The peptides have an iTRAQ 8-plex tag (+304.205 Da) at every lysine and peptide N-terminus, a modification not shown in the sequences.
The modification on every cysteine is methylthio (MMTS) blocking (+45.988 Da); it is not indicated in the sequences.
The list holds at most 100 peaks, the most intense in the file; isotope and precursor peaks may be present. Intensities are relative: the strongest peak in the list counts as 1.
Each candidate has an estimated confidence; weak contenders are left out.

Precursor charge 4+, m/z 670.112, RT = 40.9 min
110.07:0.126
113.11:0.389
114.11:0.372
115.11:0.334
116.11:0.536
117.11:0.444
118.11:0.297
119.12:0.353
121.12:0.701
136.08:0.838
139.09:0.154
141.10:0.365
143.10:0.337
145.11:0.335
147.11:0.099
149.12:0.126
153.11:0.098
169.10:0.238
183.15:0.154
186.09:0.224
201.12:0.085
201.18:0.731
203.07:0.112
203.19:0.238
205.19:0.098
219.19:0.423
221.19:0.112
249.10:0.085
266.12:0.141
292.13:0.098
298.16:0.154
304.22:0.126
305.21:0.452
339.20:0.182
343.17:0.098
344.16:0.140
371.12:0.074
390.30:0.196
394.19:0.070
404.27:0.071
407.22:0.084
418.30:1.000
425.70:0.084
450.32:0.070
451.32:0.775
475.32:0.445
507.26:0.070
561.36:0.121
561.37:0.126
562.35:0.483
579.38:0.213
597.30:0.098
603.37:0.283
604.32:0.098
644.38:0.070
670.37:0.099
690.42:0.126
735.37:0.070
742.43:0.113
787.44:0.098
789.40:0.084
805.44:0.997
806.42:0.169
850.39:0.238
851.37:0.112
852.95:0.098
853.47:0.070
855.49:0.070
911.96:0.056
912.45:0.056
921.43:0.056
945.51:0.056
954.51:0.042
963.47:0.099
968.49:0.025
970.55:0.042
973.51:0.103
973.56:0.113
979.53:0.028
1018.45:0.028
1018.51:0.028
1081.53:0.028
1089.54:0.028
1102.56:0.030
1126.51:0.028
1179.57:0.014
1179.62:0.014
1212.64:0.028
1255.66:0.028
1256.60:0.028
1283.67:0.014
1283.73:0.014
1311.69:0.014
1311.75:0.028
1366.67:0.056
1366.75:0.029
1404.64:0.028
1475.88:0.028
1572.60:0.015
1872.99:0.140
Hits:
1. LGQSDPAPLQHQMDIYQK (confident)
PTMs: only the fixed ones
Calculated monoisotopic mass: 2676.4155 Da
Intensity explained: 63%
Bond coverage: 11 of 17
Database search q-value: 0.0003
Source protein: Transketolase (TKT, P29401)
Organism: Homo sapiens
Order taken from the database: P6-A7, P8-M13
Peaks accounted for:
418.30	b1
805.44	b5
136.08	imm. Y
451.32	y1
121.12	reporter
116.11	reporter
562.35	y2-17
305.21	intact tag
475.32	b2
117.11	reporter
113.11	reporter
114.11	reporter
119.12	reporter
115.11	reporter
118.11	reporter
603.37	b3
169.10	PA internal
186.09	GQ internal
579.38	y2
390.30	a1
339.20	PLQ internal
266.12	QH internal
1872.99	y13
110.07	imm. H
690.42	b4
561.36	y2-18
742.43	y3
203.07	SD internal
973.51	b7
292.13	YQ internal
604.32	PLQHQ internal
787.44	b5-18
852.95	y11^2
911.96	b14^2
970.55	y5
1212.64	y7-17
968.49	b15^2

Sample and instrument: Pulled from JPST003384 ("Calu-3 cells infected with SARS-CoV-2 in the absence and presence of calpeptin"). The sample was prepared from Homo sapiens. Sample details: strain: Calu-3; material: cells. Proteins were proteolysed with trypsin. For these measurements the instrument was TripleTOF 5600.